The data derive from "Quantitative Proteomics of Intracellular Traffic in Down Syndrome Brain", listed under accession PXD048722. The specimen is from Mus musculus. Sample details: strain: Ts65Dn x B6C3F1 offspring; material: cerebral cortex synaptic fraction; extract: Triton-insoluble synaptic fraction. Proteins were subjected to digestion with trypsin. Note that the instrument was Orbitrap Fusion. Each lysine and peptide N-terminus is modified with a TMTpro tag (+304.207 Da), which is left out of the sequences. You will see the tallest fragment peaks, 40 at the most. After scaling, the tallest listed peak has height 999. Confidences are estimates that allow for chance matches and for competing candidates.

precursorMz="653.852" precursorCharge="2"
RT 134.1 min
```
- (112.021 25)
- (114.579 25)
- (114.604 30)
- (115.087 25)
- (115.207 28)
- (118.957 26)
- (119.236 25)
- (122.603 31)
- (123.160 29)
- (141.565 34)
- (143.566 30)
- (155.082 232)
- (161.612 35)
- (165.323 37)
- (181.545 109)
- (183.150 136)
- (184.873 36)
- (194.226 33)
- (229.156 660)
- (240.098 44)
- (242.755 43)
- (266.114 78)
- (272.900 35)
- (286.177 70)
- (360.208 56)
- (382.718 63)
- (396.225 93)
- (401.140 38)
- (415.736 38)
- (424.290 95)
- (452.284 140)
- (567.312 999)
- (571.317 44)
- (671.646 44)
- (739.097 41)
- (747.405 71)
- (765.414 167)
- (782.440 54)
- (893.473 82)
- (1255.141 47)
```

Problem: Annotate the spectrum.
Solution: y2 229.156, y3 286.177, b1 452.284, b2 567.312, b4 765.414, b5 893.473, y4-H2O 396.225, b4-H2O 747.405, a1 424.290, int(GP) 155.082

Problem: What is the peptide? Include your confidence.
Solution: FDPTQQGPI (0.99)

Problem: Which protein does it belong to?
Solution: Disintegrin and metalloproteinase domain-containing protein 23 (Adam23, Q9R1V7), residues 821 to 829.

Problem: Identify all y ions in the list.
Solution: y2 and y3.